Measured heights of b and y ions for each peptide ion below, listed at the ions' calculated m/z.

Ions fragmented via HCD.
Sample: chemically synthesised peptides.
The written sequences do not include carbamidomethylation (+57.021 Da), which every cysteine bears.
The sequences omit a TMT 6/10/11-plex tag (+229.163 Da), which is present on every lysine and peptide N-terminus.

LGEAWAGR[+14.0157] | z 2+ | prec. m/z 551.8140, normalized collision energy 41
[
189.135 / 999 [y1]
246.156 / 100 [y2]
317.193 / 90 [y3]
343.254 / 280 [b1]
400.276 / 120 [b2]
503.272 / 50 [y4]
529.318 / 500 [b3]
574.310 / 240 [y5]
600.355 / 659 [b4]
703.352 / 50 [y6]
760.374 / 150 [y7]
786.435 / 140 [b5]
857.472 / 80 [b6]
]

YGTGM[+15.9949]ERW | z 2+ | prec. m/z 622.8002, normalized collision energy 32
[
205.097 / 456 [y1]
361.198 / 760 [y2]
393.234 / 565 [b1]
450.255 / 261 [b2]
490.241 / 282 [y3]
520.755 / 717 [b7^2]
551.303 / 456 [b3]
608.324 / 999 [b4]
755.360 / 478 [b5]
852.367 / 413 [y7]
884.402 / 434 [b6]
]

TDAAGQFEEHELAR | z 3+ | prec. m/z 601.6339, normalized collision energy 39
[
175.119 / 360 [y1]
246.156 / 160 [y2]
313.174 / 420 [y5^2]
331.218 / 70 [b1]
359.240 / 370 [y3]
377.696 / 30 [y6^2]
442.217 / 30 [y7^2]
446.245 / 589 [b2]
488.283 / 629 [y4]
515.751 / 110 [y8^2]
517.282 / 999 [b3]
588.319 / 949 [b4]
625.342 / 749 [y5]
643.810 / 20 [y11^2]
645.341 / 749 [b5]
658.309 / 60 [b10^2]
722.831 / 60 [b11^2]
754.384 / 509 [y6]
773.399 / 879 [b6]
814.891 / 10 [b13^2]
883.427 / 509 [y7]
920.468 / 120 [b7]
1030.495 / 340 [y8]
1049.510 / 100 [b8]
1158.554 / 20 [y9]
1178.553 / 90 [b9]
1215.575 / 50 [y10]
1286.612 / 20 [y11]
]

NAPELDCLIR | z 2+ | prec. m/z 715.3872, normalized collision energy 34
[
175.119 / 400 [y1]
288.203 / 50 [y2]
344.213 / 480 [b1]
401.287 / 40 [y3]
415.250 / 559 [b2]
508.266 / 20 [y8^2]
561.318 / 999 [y4]
641.346 / 240 [b4]
676.345 / 20 [y5]
754.430 / 130 [b5]
789.429 / 180 [y6]
869.457 / 719 [b6]
918.471 / 40 [y7]
1015.524 / 669 [y8]
1029.487 / 240 [b7]
1086.561 / 350 [y9]
1142.571 / 220 [b8]
1255.655 / 180 [b9]
]

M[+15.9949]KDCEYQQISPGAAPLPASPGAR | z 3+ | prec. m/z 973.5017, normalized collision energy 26
[
175.119 / 20 [y1]
328.180 / 40 [y7^2]
377.206 / 10 [b1]
400.230 / 90 [y4]
425.249 / 120 [b3^2]
433.248 / 30 [y9^2]
468.767 / 20 [y10^2]
487.262 / 40 [y5]
558.299 / 10 [y6]
569.785 / 50 [b5^2]
581.322 / 280 [y13^2]
624.838 / 120 [y14^2]
651.317 / 70 [b6^2]
655.352 / 280 [y7]
715.346 / 230 [b7^2]
768.436 / 20 [y8]
779.376 / 789 [b8^2]
835.918 / 839 [b9^2]
849.490 / 30 [b3]
865.489 / 619 [y9]
879.434 / 999 [b10^2]
927.960 / 10 [b11^2]
936.526 / 200 [y10]
956.471 / 70 [b12^2]
991.989 / 180 [b13^2]
1007.563 / 50 [y11]
1027.508 / 330 [b14^2]
1064.585 / 100 [y12]
1076.034 / 10 [b15^2]
1132.576 / 70 [b16^2]
1138.564 / 10 [b5]
1161.637 / 779 [y13]
1216.621 / 10 [b18^2]
1248.670 / 529 [y14]
1260.137 / 20 [b19^2]
1271.650 / 10 [y22^2]
1301.627 / 30 [b6]
1361.754 / 130 [y15]
1429.686 / 30 [b7]
1489.812 / 40 [y16]
1557.744 / 30 [b8]
1670.828 / 40 [b9]
1757.860 / 40 [b10]
]

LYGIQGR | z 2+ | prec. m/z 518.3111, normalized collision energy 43
[
175.119 / 589 [y1]
232.140 / 150 [y2]
343.254 / 509 [b1]
360.199 / 100 [y3]
473.283 / 40 [y4]
506.318 / 270 [b2]
530.305 / 180 [y5]
563.339 / 999 [b3]
676.423 / 210 [b4]
693.368 / 260 [y6]
804.482 / 50 [b5]
]

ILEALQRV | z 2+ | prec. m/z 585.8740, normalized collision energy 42
[
118.086 / 30 [y1]
274.187 / 60 [y2]
343.254 / 509 [b1]
402.246 / 50 [y3]
456.338 / 210 [b2]
515.330 / 60 [y4]
527.335 / 90 [b7^2]
585.381 / 699 [b3]
586.367 / 999 [y5]
656.418 / 879 [b4]
715.410 / 80 [y6]
769.502 / 310 [b5]
828.494 / 250 [y7]
897.561 / 140 [b6]
]

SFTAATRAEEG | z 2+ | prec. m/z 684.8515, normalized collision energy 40
[
317.202 / 619 [b1]
464.271 / 350 [b2]
482.774 / 320 [b7^2]
561.263 / 120 [y5]
565.318 / 549 [b3]
582.814 / 220 [b9^2]
636.355 / 999 [b4]
647.335 / 180 [b10^2]
662.310 / 190 [y6]
707.393 / 949 [b5]
804.385 / 260 [y8]
808.440 / 310 [b6]
905.432 / 400 [y9]
1052.501 / 330 [y10]
]